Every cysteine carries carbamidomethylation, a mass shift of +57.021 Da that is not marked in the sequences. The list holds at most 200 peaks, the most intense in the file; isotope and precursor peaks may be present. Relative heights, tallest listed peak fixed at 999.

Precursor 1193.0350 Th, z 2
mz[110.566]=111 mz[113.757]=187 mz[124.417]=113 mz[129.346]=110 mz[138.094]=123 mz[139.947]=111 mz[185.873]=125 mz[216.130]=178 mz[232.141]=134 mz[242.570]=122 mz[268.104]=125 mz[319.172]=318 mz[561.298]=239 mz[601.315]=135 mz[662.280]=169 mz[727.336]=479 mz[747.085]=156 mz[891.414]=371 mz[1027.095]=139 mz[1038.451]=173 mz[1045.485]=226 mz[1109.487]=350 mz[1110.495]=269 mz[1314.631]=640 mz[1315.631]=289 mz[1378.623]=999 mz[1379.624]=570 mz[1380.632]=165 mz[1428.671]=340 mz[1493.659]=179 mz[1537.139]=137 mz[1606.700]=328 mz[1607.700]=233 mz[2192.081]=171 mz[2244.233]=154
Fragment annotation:
ion	m/z
y2+ +GR	232.141
y3+ +S	319.172
y5+ +EL	561.298
y8+ +SQD	891.414
y9+ +M(+15.99)	1038.451
y10+ +A	1109.487
y13+ +PTA	1378.623
y15+ +NN	1606.700
y10-CH4SO+	1045.485
y13-CH4SO+	1314.631
y14-CH4SO+	1428.671
b7-H2O+	662.280
y10+ isotope	1110.495
y13-CH4SO+ isotope	1315.631
y13+ isotope	1379.624
y13+ 2nd isotope	1380.632
y15+ isotope	1607.700
Proposed peptide: ADGTSTFVNNPTAAM(+15.99)SQDELSGR
Reliability: 90%
Theoretical neutral mass: 2384.0550 Da
Precursor mass error: +0.2 ppm
Source protein: Soluble secreted antigen MPT53 (mpt53, P9WG65)
Residues: 145-167
Protein's organism: Mycobacterium tuberculosis
Neutral mass: 2384.055 Da
Residues the ladder does not order: A1-V8, P11-A13, S16-D18, E19-L20, G22-R23

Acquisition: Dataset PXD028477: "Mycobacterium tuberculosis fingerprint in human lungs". The study covers Homo sapiens and Mycobacterium tuberculosis H37Rv. Conditions of this sample: material: exhaled breath condensate; extract: total protein, trypsin digest. Protein cleavage by trypsin. Measurements were performed with Q Exactive HF-X as the instrument.